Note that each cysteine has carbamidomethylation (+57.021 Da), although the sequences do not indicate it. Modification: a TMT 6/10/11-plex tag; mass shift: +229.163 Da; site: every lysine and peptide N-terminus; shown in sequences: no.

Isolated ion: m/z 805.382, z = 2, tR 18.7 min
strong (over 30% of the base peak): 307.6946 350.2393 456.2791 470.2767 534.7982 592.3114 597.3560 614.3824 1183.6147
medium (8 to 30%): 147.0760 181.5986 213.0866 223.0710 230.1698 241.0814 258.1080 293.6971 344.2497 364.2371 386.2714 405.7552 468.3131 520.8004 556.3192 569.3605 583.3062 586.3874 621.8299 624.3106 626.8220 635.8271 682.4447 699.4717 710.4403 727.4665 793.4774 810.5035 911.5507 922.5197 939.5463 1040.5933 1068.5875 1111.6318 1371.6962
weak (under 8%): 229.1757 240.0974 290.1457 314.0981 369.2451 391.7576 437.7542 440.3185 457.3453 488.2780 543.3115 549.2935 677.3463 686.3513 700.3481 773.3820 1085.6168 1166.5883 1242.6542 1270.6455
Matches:
  RVEIM(ox)EEDSEQ, 99%
Mods: oxidation on M5; Chemical formula: C62[13C]4H109N16[15N]O27S; Calculated mass: 1608.7504 Da; Share of listed intensity explained: 31%; Backbone bonds with an ion: 6 of 10; Protein match: Ubiquitin carboxyl-terminal hydrolase (Usp14, Q5U2N2); Organism: Rattus norvegicus; Observed mass: 1608.749 Da; Stretches of unproven order: V2-E3, E6-D8, S9-E10
Assigned peaks: y1 (147.0760) | intact tag (230.1698) | y2-H2O (258.1080) | b1 (386.2714) | b5++ (437.7542) | a2 (457.3453) | b2-NH3 (468.3131) | a3 (586.3874) | b3-NH3 (597.3560) | b3 (614.3824) | b8++ (624.3106) | a4 (699.4717) | b4-NH3 (710.4403) | b4 (727.4665) | precursor-CH4SO++ (773.3820) | b5-CH4SO (810.5035) | b6-CH4SO (939.5463) | b7-CH4SO (1068.5875) | b8-CH4SO (1183.6147) | b9-CH4SO (1270.6455)

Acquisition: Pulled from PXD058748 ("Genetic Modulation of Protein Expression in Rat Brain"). Derived from Rattus norvegicus. Sample conditions: material: whole brain. The digesting enzyme was trypsin. Mass spectrometer Orbitrap Fusion, fragmentation HCD.